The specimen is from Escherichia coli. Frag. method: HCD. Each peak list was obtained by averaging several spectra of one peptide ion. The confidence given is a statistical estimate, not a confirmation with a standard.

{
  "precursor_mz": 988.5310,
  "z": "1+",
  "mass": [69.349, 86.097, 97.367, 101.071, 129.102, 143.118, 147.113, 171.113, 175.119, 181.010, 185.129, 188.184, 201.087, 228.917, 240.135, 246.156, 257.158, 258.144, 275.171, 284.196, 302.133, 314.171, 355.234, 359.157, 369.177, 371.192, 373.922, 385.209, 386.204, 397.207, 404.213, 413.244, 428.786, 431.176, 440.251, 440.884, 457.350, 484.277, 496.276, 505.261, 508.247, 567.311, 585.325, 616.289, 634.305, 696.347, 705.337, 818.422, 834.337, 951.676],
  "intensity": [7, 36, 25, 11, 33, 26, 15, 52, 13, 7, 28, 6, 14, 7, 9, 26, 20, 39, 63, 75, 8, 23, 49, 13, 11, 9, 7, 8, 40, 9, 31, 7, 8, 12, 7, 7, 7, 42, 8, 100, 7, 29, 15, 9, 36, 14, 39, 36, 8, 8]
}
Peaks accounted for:
147.113,y(1)
275.171,y(2)
404.213,y(3)
505.261,y(4)
634.305,y(5)
705.337,y(6)
818.422,y(7)
171.113,b(2)
284.196,b(3)
355.234,b(4)
484.277,b(5)
585.325,b(6)
129.102,y(1)-H2O
257.158,y(2)-H2O
386.204,y(3)-H2O
616.289,y(5)-H2O
567.311,b(6)-H2O
143.118,a(2)
185.129,LA internal
201.087,AE internal
302.133,AET internal
314.171,LAE internal
359.157,TEQ internal
413.244,VLAE internal
431.176,AETE internal
86.097,immonium L/I
101.071,immonium Q
Best candidate: AVLAETEQK 0.99
Mods: none | Calculated monoisotopic mass: 987.5237 Da | Species: Escherichia coli | Stretches of unproven order: A1-V2